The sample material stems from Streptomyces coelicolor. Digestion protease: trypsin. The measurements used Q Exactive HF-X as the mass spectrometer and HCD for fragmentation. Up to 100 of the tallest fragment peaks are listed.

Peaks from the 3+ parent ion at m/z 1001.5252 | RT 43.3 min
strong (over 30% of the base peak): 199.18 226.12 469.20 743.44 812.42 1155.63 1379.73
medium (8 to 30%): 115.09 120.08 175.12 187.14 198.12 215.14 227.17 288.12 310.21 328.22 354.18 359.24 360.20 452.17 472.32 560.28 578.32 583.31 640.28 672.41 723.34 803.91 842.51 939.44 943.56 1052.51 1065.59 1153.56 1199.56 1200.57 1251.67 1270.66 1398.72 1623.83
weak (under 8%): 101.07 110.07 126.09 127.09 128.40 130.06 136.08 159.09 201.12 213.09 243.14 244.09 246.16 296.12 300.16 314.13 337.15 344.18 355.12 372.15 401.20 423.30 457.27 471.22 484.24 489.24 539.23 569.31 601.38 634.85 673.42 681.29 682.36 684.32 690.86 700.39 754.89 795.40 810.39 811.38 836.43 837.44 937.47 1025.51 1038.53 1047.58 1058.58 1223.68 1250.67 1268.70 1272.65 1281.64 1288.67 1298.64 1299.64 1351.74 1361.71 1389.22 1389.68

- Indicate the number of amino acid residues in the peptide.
  A total of 26 residues.

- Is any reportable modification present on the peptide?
  Yes, this peptide has acetylation on K6.

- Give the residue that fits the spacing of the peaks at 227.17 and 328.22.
  A difference of 101.05 is observed; it matches threonine (T), residue mass 101.05.

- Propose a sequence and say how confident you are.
  LLTLEK[Acetyl]TSHWQPQQDPDTVAAEILAR [99%]

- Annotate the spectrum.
  101.07 Imm-Q; 110.07 Imm-H; 126.09 Imm-K(ac)-NH3; 159.09 Imm-W; 175.12 y1+; 187.14 int LT-CO; 198.12 int QP-CO; 199.18 a2+; 201.12 int TV; 213.09 int DP; 215.14 int LT; 226.12 int QP; 227.17 b2+; 244.09 int QD; 246.16 y2+; 296.12 int PDT-H2O; 300.16 int EK[Acetyl]; 310.21 b3-H2O+; 314.13 int PDT; 328.22 b3+; 344.18 int TLE; 354.18 int QPQ; 359.24 y3+; 372.15 int QQD; 401.20 int EK[Acetyl]T; 423.30 b4-H2O+; 457.27 int LTLE; 469.20 int PQQD; 472.32 y4+; 484.24 int PDTVA; 569.31 y11-H2O++; 578.32 y11++; 672.41 y6+; 681.29 int PQQDPD; 690.86 y13-H2O++; 743.44 y7+; 754.89 y14-H2O++; 803.91 y15-NH3++; 812.42 y15++; 842.51 y8+; 943.56 y9+; 1047.58 b9-H2O+; 1058.58 y10+; 1065.59 b9+; 1155.63 y11+; 1223.68 a10+; 1251.67 b10+; 1270.66 y12+; 1281.64 y22++; 1351.74 a11+; 1361.71 b11-H2O+; 1379.73 b11+; 1398.72 y13+; 1623.83 y15+

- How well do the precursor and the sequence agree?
  The calculated value is m/z 1001.5242, and the resulting error is +1.0 ppm.

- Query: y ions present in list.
  y1, y2, y3, y4, y6, y7, y8, y9, y10, y11, y12, y13, y15 and y22.